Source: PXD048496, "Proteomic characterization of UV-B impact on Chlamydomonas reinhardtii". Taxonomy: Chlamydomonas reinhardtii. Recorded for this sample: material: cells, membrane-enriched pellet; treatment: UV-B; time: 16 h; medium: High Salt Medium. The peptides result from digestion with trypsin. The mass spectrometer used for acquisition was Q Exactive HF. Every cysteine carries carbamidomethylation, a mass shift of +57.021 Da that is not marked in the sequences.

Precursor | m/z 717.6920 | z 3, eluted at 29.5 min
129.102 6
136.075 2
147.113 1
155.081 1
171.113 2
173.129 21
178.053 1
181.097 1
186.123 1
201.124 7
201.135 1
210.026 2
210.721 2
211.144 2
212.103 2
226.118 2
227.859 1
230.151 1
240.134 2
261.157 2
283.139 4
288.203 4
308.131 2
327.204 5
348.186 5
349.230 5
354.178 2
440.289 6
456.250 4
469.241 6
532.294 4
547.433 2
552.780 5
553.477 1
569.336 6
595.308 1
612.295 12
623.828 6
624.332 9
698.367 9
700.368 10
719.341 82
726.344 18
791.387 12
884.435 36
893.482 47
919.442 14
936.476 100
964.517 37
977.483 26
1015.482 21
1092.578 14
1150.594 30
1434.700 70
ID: TVPTKLEEGEMPLNTYSNK, probability 0.90
Elemental formula: C93H151N23O33S | Monoisotopic mass: 2150.0565 Da | Precursor mass error: -1.1 ppm | Bonds covered: 7 of 18 | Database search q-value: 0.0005 | Neutral mass: 2150.054 Da
Annotation: {"936.476": "y8", "173.129": "a2", "726.344": "y6", "612.295": "y5", "201.124": "b2", "129.102": "y1-H2O", "440.289": "internal PTKL", "348.186": "y3", "327.204": "internal PTK", "136.075": "imm Y", "261.157": "y2", "147.113": "y1"}